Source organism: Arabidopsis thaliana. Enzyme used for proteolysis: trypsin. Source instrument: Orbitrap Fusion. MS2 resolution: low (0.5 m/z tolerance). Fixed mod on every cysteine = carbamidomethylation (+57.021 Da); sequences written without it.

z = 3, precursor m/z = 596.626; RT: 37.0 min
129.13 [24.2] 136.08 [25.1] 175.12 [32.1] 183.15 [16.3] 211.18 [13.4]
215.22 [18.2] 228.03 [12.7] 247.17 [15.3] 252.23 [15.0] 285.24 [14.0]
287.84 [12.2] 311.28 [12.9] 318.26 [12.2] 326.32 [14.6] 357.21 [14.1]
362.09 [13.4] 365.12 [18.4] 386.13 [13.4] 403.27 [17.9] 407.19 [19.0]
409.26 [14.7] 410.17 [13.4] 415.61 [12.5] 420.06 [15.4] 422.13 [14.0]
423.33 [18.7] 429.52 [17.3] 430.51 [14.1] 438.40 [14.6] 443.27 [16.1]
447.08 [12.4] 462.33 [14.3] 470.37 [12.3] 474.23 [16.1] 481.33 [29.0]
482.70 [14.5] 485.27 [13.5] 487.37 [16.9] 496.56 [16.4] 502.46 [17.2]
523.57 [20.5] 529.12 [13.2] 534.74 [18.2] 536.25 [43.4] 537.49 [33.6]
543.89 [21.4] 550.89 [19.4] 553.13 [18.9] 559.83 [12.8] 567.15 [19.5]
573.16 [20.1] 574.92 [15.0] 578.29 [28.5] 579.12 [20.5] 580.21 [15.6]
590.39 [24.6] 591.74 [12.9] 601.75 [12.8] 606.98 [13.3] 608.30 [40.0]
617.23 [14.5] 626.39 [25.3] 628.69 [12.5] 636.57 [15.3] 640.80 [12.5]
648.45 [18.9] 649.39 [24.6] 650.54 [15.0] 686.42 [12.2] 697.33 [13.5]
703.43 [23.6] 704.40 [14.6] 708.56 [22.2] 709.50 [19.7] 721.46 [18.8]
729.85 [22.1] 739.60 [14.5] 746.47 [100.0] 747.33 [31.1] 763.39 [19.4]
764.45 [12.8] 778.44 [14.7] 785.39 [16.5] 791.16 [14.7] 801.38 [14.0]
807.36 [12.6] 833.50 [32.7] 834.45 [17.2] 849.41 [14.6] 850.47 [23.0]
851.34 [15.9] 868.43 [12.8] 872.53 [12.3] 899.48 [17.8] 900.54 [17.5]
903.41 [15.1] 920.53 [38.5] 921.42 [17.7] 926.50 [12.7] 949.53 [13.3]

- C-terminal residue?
  R, that is, arginine.

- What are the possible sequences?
  NHISSSIESSPIEMTR
Match probability: 0.99

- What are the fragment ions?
  175.12 (y1) | 252.23 (b2) | 407.19 (y3) | 536.25 (y4) | 608.30 (b6-H2O) | 626.39 (b6) | 649.39 (y5) | 721.46 (b7-H2O) | 746.47 (y6) | 747.33 (y6 13C) | 833.50 (y7) | 834.45 (y7 13C) | 868.43 (b8) | 920.53 (y8) | 921.42 (y8 13C)

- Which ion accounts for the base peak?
  The identity of the m/z 746.47 peak is y6: the last 6 residues (PIEMTR), charge 1+.